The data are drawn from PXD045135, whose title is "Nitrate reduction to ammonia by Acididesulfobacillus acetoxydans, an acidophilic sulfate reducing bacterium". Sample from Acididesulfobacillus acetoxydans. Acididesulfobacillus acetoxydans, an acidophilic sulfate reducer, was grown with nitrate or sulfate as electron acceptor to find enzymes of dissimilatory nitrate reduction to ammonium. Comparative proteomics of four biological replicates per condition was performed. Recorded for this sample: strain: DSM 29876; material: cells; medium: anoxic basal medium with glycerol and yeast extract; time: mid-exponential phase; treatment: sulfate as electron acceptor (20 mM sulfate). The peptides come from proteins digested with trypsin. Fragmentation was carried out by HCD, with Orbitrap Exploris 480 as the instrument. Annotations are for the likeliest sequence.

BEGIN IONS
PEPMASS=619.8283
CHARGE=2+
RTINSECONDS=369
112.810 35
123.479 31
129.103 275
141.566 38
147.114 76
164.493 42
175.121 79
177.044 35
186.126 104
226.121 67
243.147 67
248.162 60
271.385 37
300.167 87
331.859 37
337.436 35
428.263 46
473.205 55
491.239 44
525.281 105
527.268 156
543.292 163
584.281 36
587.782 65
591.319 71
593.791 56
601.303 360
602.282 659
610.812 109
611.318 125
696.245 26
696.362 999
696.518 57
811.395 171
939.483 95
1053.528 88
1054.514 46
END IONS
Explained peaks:
* 175.121 = y(1)
* 186.126 = b(2)
* 243.147 = int. KN
* 300.167 = b(3)
* 428.263 = b(4)
* 525.281 = b(5)-H2O
* 527.268 = y(8) 2+
* 543.292 = b(5)
* 591.319 = y(9) 2+
* 610.812 = precursor-H2O 2+
* 611.318 = precursor-NH3 2+
* 696.362 = y(5)
* 811.395 = y(6)
* 939.483 = y(7)
* 1053.528 = y(8)
Candidates, best first:
1) GKNKDPHTWR (0.99)
Mods: none
Chemical formula: C54H83N19O15
Monoisotopic mass: 1237.6316 Da
Precursor mass error: +8.4 ppm
Bonds covered: 6 of 9
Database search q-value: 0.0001
Protein: Cobalt-precorrin-5B C(1)-methyltransferase (cbiD, A0A8S0WZD1)
Protein positions: 2-11
Residues whose order the peaks leave open: P6-W9